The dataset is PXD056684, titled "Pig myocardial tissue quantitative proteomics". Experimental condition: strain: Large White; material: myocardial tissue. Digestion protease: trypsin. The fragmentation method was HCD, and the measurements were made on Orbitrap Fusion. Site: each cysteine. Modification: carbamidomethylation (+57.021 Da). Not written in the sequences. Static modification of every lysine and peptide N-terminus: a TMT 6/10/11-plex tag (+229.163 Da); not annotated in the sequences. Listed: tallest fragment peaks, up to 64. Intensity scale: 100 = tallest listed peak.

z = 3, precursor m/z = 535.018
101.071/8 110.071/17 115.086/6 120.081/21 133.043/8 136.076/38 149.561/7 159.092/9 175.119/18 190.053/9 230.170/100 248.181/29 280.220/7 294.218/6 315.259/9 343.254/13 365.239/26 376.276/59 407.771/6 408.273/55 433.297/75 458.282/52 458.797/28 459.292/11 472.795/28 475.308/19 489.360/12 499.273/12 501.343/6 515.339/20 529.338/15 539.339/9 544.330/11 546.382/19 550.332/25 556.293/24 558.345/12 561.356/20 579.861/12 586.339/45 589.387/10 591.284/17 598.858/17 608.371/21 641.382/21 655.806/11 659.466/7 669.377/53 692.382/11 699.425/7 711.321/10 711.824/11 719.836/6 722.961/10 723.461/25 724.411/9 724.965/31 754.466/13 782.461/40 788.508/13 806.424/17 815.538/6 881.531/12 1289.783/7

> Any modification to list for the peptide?
No modification to report.

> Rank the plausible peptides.
KLDELLGK (0.99)

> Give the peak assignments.
- 230.170: cleaved tag
- 294.218: b1++
- 376.276: y1
- 408.273: b3++
- 433.297: y2
- 472.795: b4++
- 529.338: b5++
- 546.382: y3
- 659.466: y4
- 788.508: y5
- 815.538: b3

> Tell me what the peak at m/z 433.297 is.
m/z 433.297: y2, the last 2 residues (GK), charge 1+.

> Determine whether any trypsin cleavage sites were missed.
1 in total, after K1.

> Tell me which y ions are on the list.
y1, y2, y3, y4 and y5.